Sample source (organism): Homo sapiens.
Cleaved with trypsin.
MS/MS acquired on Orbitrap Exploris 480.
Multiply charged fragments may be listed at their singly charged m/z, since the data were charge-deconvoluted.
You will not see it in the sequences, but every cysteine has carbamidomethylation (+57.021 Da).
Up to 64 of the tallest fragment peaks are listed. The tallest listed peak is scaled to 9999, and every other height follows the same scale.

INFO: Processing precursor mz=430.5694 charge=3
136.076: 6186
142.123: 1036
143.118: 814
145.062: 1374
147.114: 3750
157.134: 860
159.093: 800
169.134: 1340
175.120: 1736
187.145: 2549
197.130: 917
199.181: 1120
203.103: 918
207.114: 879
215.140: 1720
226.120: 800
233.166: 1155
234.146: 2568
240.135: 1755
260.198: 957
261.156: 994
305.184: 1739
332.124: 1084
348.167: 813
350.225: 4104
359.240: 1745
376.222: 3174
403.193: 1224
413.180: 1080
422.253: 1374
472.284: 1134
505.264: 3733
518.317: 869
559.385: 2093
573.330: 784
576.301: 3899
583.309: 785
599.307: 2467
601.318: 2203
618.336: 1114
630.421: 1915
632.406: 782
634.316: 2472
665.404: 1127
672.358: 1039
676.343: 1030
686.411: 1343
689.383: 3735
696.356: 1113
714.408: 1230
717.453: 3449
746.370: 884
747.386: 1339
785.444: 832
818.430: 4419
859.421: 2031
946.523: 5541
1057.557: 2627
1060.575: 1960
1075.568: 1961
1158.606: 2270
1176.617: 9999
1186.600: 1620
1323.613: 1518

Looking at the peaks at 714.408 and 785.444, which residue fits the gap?
Here the gap is 71.036, a match for alanine (A) with its residue mass of 71.037.

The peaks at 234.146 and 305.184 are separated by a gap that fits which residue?
With a residue mass of 71.037, alanine (A) matches the gap of 71.038.

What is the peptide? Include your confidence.
LTEKELAEAASK
Chance of being right: 99%

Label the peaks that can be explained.
- y11, 1176.617
- y9, 946.523
- y8, 818.430
- y6, 576.301
- y1, 147.114
- y7, 689.383
- y5, 505.264
- y4, 376.222
- y10-H2O, 1057.557
- y2, 234.146
- a2, 187.145
- y11-H2O, 1158.606
- b5, 601.318
- y10, 1075.568
- y3, 305.184
- b2, 215.140
- a6, 686.411
- b6, 714.408
- b4, 472.284
- y7-NH3, 672.358
- b2-H2O, 197.130
- b7, 785.444
- b5-H2O, 583.309
- a5, 573.330

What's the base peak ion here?
m/z 1176.617 is due to y11, that is, the last 11 residues (TEKELAEAASK), charge 1+.

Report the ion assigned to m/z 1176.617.
mz=1176.617; ion=y11; description=the last 11 residues (TEKELAEAASK), charge 1+